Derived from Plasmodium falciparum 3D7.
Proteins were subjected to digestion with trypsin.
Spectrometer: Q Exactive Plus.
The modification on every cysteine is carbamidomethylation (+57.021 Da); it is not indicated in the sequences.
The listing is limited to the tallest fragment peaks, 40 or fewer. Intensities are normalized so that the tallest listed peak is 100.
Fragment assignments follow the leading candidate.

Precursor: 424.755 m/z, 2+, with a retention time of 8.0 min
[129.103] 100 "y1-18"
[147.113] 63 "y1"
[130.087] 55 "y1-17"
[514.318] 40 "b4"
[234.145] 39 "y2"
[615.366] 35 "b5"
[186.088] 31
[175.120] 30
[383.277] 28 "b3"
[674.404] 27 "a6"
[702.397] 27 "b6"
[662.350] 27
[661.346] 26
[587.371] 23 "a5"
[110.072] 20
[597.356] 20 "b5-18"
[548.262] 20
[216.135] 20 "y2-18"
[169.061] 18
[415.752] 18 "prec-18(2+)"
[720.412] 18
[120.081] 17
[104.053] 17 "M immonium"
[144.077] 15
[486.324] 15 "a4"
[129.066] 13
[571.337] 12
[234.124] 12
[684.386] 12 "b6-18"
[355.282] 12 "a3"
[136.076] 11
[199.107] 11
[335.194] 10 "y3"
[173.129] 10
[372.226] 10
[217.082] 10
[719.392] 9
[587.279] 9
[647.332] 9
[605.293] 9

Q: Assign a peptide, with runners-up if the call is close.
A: {"RLIMTSK": "95%"}

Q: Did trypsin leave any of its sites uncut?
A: 1; cleavage was missed after R1.

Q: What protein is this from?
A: Translocation protein SEC62 (PF3D7_1438100, Q8IL86), residues 116 to 122.

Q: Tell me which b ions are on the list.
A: b3, b4, b5 and b6.

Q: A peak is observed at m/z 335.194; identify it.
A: The ion y3 accounts for m/z 335.194: the last 3 residues (TSK), charge 1+.